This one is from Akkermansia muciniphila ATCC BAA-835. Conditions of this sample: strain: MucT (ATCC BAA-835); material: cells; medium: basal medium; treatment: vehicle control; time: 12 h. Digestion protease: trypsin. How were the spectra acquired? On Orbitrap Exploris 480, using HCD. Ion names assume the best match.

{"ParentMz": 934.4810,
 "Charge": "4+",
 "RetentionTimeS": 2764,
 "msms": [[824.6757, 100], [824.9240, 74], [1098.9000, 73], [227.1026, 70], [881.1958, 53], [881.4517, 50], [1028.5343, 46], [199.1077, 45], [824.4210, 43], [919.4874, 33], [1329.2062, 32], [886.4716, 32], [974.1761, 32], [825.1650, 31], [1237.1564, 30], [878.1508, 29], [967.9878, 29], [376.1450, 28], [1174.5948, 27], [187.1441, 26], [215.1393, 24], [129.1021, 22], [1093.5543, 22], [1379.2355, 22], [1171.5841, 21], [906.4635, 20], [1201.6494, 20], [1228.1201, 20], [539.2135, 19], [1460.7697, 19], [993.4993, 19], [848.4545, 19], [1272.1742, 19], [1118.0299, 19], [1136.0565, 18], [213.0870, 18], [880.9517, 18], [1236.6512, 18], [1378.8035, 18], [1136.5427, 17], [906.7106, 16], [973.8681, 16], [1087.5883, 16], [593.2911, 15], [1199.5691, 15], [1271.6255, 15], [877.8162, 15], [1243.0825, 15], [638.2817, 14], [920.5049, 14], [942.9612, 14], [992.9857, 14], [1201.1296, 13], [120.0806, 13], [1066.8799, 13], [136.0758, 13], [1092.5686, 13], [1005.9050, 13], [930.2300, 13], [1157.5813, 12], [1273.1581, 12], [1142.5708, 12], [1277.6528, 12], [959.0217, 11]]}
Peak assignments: 1098.9000 -> y30^3+, 881.1958 -> y32^4+ isotope, 881.4517 -> y32^4+ 2nd isotope, 919.4874 -> y26^3+, 1329.2062 -> y25^2+, 886.4716 -> y25^3+, 1237.1564 -> y23^2+ isotope, 187.1441 -> a2, 215.1393 -> b2, 129.1021 -> y1-18, 539.2135 -> internal-PDYY, 848.4545 -> y24^3+, 1272.1742 -> y24^2+, 880.9517 -> y32^4+, 1236.6512 -> y23^2+, 1087.5883 -> y20^2+, 638.2817 -> internal-PDYYV, 1201.1296 -> y22^2+, 120.0806 -> imm F, 136.0758 -> imm Y, 930.2300 -> parent-17^4+, 959.0217 -> y17^2+
Possible identities:
  ITPEPDYYVNAANLAADEFLARNQRPAAAQFLGK (confidence 90%)
Mass error: +2.6 ppm | Bonds covered: 9 of 33 | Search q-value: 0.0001 | From protein: Alpha-2-macroglobulin domain protein (Amuc_1565, B2ULJ9) | Order not shown by the fragments: I1-T2, P3-E4, P5-Y8, N13-L14, A15-D17, E18-K34